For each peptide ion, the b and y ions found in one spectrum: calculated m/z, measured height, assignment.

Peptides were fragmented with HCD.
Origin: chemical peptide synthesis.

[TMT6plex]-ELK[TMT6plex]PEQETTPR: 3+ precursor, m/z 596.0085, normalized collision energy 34
175.119 21 y1
272.172 20 y2
359.213 26 b1
373.219 6 y3
415.281 100 b3++
463.807 2 b4++
472.297 10 b2
474.267 39 y4
479.235 3 y8++
528.329 52 b5++
592.358 35 b6++
603.310 8 y5
656.879 79 b7++
657.864 32 y9++
707.403 36 b8++
714.406 31 y10++
731.368 22 y6
757.927 53 b9++
806.453 20 b10++
860.411 3 y7
957.464 38 y8

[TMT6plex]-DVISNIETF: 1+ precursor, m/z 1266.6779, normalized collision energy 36
166.086 1 y1
267.134 2 y2
345.197 92 b1
444.266 100 b2
557.350 57 b3
644.382 47 b4
758.425 80 b5
871.509 21 b6
1000.551 16 b7
1101.599 2 b8

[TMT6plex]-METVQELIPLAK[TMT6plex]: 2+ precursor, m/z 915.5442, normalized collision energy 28
361.211 7 b1
376.276 16 y1
447.313 11 y2
490.253 12 b2
560.397 2 y3
591.301 10 b3
657.450 100 y4
690.369 16 b4
770.534 14 y5
818.428 11 b5
883.618 10 y6
947.471 16 b6
1012.660 6 y7
1060.555 25 b7
1140.719 8 y8
1173.639 44 b8
1239.787 3 y9
1340.835 3 y10
1383.776 2 b10
1454.813 1 b11
1469.878 2 y11

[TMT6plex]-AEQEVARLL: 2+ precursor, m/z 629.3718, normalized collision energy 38
132.102 5 y1
245.186 20 y2
301.207 32 b1
401.287 6 y3
430.250 34 b2
472.324 9 y4
507.283 100 b7++
558.308 23 b3
563.825 13 b8++
571.393 26 y5
687.351 62 b4
700.435 6 y6
786.419 26 b5
828.494 14 y7
857.457 14 b6
957.536 12 y8

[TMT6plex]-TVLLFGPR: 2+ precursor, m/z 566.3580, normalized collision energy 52
175.119 40 y1
272.172 22 y2
329.193 17 y3
331.218 83 b1
430.286 100 b2
476.262 10 y4
543.370 79 b3
589.346 5 y5
656.454 18 b4
702.430 4 y6
801.498 3 y7
803.523 1 b5

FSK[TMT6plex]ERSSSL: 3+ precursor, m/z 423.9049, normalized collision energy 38
132.102 63 y1
219.134 20 y2
235.108 11 b2
439.258 46 b5++
482.774 29 b6++
518.303 47 y7++
526.290 27 b7++
549.299 14 y5
561.819 100 y8++
569.806 25 b8++
592.366 6 b3
678.342 16 y6
721.408 15 b4

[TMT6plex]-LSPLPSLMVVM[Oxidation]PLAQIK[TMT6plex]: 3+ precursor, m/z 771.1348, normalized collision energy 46
343.254 34 b1
376.276 67 y1
430.286 43 b2
489.360 28 y2
617.418 14 y3
640.423 100 b4
688.456 26 y4
801.540 7 y5
824.508 44 b6
898.592 22 y6
937.592 36 b7
1068.632 19 b8
1167.701 5 b9

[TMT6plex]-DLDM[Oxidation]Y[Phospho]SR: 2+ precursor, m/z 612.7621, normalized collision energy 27
175.119 21 y1
262.151 3 y2
345.197 31 b1
458.281 9 b2
505.181 3 y3
573.308 100 b3
652.216 39 y4
720.344 6 b4
767.243 6 y5
880.327 12 y6
963.373 3 b5
1050.405 5 b6

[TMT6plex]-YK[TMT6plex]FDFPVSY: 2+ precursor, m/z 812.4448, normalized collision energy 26
182.081 1 y1
269.113 6 y2
393.234 2 b1
465.234 15 y4
506.797 100 b4++
580.331 32 b5++
612.303 18 y5
628.858 26 b6++
678.392 87 b7++
721.908 49 b8++
750.491 3 b2
1012.587 27 b4
1159.655 19 b5
1231.656 2 y8

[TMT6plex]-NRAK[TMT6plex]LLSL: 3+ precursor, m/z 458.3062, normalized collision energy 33
132.102 41 y1
219.134 100 y2
250.661 28 b2++
332.218 7 y3
464.808 7 b4++
515.353 14 y7++
521.350 14 b5++
571.351 7 b3
577.892 21 b6++
621.408 10 b7++
873.597 10 y6

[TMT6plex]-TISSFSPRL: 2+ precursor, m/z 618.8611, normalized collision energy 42
132.102 8 y1
288.203 5 y2
331.218 100 b1
385.256 39 y3
444.302 41 b2
472.288 12 y4
531.334 44 b3
553.314 25 b8++
618.366 92 b4
619.356 91 y5
706.388 10 y6
765.434 43 b5
793.420 36 y7
852.466 43 b6
906.504 19 y8

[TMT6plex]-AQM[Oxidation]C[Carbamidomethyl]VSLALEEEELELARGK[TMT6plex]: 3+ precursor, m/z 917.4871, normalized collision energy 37
301.207 100 b1
376.276 39 y1
387.263 55 y5++
429.266 92 b2
433.297 86 y2
451.785 7 y6++
508.327 70 y7++
572.848 58 y8++
576.301 15 b3
589.398 13 y3
637.369 48 y9++
660.435 24 y4
701.891 42 y10++
736.332 12 b4
766.412 26 y11++
773.519 21 y5
822.954 23 y12++
835.400 21 b5
858.472 88 y13++
902.562 28 y6
915.015 27 y14++
922.432 17 b6
958.531 47 y15++
1008.065 33 y16++
1015.646 25 y7
1035.516 14 b7
1088.080 12 y17++
1106.554 26 b8
1144.689 21 y8
1219.638 12 b9
1273.731 12 y9
1644.901 10 y12
1715.938 10 y13
1916.054 9 y15

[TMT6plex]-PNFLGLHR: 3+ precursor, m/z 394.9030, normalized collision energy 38
156.593 4 y2++
175.119 39 y1
213.135 2 y3++
241.645 2 y4++
312.178 14 y2
425.262 7 y3
441.266 100 b2
482.283 69 y4
588.334 32 b3
595.367 11 y5
701.418 2 b4
758.440 4 b5